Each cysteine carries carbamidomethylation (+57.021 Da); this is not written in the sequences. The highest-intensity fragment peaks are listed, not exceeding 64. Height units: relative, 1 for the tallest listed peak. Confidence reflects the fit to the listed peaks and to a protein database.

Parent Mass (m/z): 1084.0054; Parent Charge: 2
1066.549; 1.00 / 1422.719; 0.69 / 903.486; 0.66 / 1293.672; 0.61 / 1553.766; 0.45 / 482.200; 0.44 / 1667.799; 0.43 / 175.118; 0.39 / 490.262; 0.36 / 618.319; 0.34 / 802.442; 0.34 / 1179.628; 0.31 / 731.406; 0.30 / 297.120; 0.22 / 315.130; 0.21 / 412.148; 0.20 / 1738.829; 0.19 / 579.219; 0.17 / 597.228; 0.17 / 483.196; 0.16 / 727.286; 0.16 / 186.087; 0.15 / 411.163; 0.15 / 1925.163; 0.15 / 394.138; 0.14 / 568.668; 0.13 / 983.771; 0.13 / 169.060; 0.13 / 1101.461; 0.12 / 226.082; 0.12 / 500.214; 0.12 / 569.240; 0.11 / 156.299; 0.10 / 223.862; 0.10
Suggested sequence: EGQNANMENLYTALQSIDR, probability 99%
Molecular formula: C89H143N27O34S
Calculated mass: 2166.0011 Da
Mass error: -2.3 ppm
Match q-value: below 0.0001
Measured neutral mass: 2165.996 Da
Matched peaks:
- 169.060: b2-H2O
- 175.118: y1
- 186.087: int. GQ
- 297.120: b3-H2O
- 315.130: b3
- 411.163: b4-H2O
- 412.148: b4-NH3
- 482.200: b5-H2O
- 490.262: y4
- 500.214: b5
- 597.228: b6-NH3
- 618.319: y5
- 727.286: b7-H2O
- 731.406: y6
- 802.442: y7
- 903.486: y8
- 1066.549: y9
- 1101.461: b10
- 1179.628: y10
- 1293.672: y11
- 1422.719: y12
- 1553.766: y13
- 1667.799: y14
- 1738.829: y15

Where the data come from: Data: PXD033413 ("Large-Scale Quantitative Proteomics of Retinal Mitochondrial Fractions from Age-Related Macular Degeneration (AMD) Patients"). This sample is of Homo sapiens origin. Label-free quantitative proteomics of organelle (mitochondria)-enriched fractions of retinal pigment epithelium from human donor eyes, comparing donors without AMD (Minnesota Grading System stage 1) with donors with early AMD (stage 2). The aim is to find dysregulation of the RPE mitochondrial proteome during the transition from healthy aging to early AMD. Proteolysis was carried out with trypsin. MS used: Orbitrap Fusion Lumos.